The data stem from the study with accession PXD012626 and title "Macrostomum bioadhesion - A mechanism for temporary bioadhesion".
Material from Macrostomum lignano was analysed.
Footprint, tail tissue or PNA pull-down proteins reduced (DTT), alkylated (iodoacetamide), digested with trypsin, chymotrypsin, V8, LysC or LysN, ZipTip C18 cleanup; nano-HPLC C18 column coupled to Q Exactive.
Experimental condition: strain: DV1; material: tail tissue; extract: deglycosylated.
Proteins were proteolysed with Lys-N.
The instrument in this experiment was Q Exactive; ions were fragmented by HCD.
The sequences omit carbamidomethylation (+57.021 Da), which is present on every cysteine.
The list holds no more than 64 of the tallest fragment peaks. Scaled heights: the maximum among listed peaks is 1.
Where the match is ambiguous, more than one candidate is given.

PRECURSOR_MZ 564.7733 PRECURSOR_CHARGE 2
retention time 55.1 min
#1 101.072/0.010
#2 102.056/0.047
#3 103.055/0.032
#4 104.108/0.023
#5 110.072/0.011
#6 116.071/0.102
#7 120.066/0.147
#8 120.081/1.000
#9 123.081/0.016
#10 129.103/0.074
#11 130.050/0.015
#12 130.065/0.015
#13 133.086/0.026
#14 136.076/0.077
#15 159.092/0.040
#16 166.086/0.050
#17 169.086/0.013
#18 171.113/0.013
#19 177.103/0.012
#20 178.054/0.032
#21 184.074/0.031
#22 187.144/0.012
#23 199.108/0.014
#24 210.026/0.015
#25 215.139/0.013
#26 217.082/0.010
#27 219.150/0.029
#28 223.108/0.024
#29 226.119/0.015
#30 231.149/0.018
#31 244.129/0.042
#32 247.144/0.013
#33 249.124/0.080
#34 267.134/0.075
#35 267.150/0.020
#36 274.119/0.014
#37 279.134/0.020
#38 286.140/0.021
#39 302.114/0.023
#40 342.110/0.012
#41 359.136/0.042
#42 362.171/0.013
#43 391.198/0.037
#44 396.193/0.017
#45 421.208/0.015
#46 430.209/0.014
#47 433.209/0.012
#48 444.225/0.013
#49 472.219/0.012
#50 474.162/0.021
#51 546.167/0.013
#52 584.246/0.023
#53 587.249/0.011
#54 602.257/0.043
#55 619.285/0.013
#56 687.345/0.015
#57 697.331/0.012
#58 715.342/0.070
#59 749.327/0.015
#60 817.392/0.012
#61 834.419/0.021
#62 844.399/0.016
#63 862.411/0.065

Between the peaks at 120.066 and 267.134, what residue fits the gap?
The two peaks differ by 147.068; this matches phenylalanine (F), residue mass 147.068.

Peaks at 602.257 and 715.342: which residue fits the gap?
The two peaks differ by 113.085; this matches leucine or isoleucine (L/I), residue mass 113.084.

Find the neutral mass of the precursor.
From (m/z − 1.00728) × 2 we get 1127.532 Da.

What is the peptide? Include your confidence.
KDWGDLFFT
Estimated probability: 99%

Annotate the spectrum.
102.056  y1-H2O
120.066  y1
120.081  immonium F
159.092  immonium W
226.119  b2-H2O
244.129  b2
249.124  y2-H2O
267.134  y2
274.119  int(DW-CO)
286.140  int(GDL)
302.114  int(DW)
359.136  int(DWG)
396.193  y3-H2O
430.209  b3
433.209  int(GDLF)
472.219  int(WGDL)
474.162  int(DWGD)
584.246  b5-H2O
602.257  b5
687.345  a6
697.331  b6-H2O
715.342  b6
834.419  a7
844.399  b7-H2O
862.411  b7

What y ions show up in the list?
y1 and y2.

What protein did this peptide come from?
PDZ and LIM domain protein Zasp (BOX15_Mlig018317g3, A0A267FX95), residues 359 to 367; it is shared, with other genes numbering 3.

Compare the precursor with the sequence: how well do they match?
The mass error is +2.9 ppm, as the calculated m/z is 564.7717.